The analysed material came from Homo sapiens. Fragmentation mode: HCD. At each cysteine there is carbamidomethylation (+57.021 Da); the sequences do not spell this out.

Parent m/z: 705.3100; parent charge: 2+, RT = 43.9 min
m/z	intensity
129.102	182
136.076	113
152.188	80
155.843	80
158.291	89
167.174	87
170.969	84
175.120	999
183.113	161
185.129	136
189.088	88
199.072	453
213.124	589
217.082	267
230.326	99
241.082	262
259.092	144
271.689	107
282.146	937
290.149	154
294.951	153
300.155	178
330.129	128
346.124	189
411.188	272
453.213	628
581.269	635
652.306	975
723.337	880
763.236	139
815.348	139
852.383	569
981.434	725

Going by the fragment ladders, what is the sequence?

In neutral form, the 2+ precursor at m/z 705.3100 has a mass of 1408.605 Da.

y series (read from the C-terminus; start 19.018, water plus a proton):
y1 175.120: +156.102 = R
y2 290.149: +115.029 = D
y3 453.213: +163.064 = Y
y4 581.269: +128.056 = Q
y5 652.306: +71.037 = A
y6 723.337: +71.031 = A
y7 852.383: +129.046 = E
y8 981.434: +129.051 = E
Between the last y ion and the whole peptide (MH+): 428.18 = a gap of unknown composition

b ladder as read from the N-terminus, with a proton (1.007) as the base:
b? 213.124: +212.117 = a gap of unknown composition
b? 300.155: +87.031 = S

The complement of y 981.434 lies 129.03 from b 300.155: E

So far the sequence reads <gap 212.117>SEEEAAQYDR, with masses in place of the unread parts.

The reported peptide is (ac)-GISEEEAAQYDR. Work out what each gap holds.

212.117 Da is (ac)-GI, whose residues add up to 212.116.
Calculated mass 1408.611 Da; observed 1408.605 Da.

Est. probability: 90%
Fragment matches: {"Y immonium": 136.076, "y1": 175.120, "a2": 185.129, "int. SE-CO": 189.088, "int. SE-H2O": 199.072, "b2": 213.124, "int. SE": 217.082, "int. EE-H2O": 241.082, "int. EE": 259.092, "b3-H2O": 282.146, "y2": 290.149, "b3": 300.155, "int. EEA": 330.129, "int. SEE": 346.124, "b4-H2O": 411.188, "y3": 453.213, "y4": 581.269, "y5": 652.306, "y6": 723.337, "y7": 852.383, "y8": 981.434}